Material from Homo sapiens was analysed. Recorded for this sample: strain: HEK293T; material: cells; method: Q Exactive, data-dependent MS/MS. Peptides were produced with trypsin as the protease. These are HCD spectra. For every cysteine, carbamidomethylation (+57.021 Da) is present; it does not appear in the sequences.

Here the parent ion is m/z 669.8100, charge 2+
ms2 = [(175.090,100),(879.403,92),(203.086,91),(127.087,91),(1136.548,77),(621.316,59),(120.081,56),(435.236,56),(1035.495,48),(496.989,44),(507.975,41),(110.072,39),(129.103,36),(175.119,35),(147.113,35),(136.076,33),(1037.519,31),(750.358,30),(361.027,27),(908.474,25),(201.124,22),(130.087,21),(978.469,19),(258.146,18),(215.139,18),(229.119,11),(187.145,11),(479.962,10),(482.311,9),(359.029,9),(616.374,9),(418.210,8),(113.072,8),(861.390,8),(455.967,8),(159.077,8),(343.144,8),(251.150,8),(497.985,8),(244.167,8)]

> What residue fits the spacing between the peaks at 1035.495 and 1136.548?
The gap comes to 101.053. The residue that fits is threonine (T), residue mass 101.048.

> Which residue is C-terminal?
Arginine, symbol R.

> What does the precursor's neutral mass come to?
First m/z − 1.00728, then × 2: 1337.605 Da.

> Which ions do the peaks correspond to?
175.090 a2, 879.403 y6, 203.086 b2, 1136.548 y9, 621.316 y4, 435.236 y3, 1035.495 y8, 175.119 y1, 136.076 immonium Y, 750.358 y5, 201.124 internal VE-28, 978.469 y7, 258.146 internal TGV, 229.119 internal VE, 418.210 y3-17, 861.390 y6-18, 159.077 internal TG, 343.144 b4-18

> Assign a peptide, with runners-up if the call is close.
#1 AMTGVEQ[Deamidated]WPYR, very high, 99%

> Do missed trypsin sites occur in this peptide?
It has none.

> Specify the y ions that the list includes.
y1, y3, y4, y5, y6, y7, y8 and y9.

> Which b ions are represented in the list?
b2.

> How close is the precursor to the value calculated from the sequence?
From the calculated m/z, 669.8110, an error of -1.5 ppm follows.